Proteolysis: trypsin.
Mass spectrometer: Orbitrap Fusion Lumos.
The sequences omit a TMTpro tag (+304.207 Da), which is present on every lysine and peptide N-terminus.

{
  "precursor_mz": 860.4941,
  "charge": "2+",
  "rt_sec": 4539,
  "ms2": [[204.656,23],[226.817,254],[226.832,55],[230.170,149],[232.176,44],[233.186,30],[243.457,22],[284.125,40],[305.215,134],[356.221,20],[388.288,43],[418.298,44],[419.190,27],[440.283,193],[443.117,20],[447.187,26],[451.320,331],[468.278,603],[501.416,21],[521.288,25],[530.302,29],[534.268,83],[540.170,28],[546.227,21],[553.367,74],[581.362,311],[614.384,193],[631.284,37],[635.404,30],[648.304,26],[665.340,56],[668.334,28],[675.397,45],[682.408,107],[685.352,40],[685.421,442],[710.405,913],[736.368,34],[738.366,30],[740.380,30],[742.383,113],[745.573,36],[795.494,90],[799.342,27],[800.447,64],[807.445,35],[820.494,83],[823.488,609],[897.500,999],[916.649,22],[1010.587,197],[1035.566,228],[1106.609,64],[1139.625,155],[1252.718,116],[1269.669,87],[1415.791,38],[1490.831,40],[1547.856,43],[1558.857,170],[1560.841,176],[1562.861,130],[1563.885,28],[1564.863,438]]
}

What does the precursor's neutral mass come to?
1718.974 Da, which is the difference m/z − 1.00728 multiplied by 2.

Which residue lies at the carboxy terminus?
Lysine (K).

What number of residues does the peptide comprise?
Number of residues: 9.

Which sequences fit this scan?
- YIELPDAYK: 99%

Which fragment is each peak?
y(5)+ (897.500), b(3)+ (710.405), b(4)+ (823.488), b(1)+ (468.278), y(3)+ (685.421), y(1)+ (451.320), b(2)+ (581.362), b(6)+ (1035.566), y(6)+ (1010.587), a(1)+ (440.283), y(2)+ (614.384), y(7)+ (1139.625), intact tag (305.215), y(8)+ (1252.718), a(3)+ (682.408), a(4)+ (795.494), b(8)+ (1269.669), a(2)+ (553.367), y(4)+ (800.447), b(7)+ (1106.609), int PDA (284.125), int PDAY (447.187)

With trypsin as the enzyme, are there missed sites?
Missed sites: 0.

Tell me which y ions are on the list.
y1, y2, y3, y4, y5, y6, y7 and y8.

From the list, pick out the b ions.
b1, b2, b3, b4, b6, b7 and b8.

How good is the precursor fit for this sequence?
The calculated m/z comes out at 860.4943, for an error of -0.2 ppm.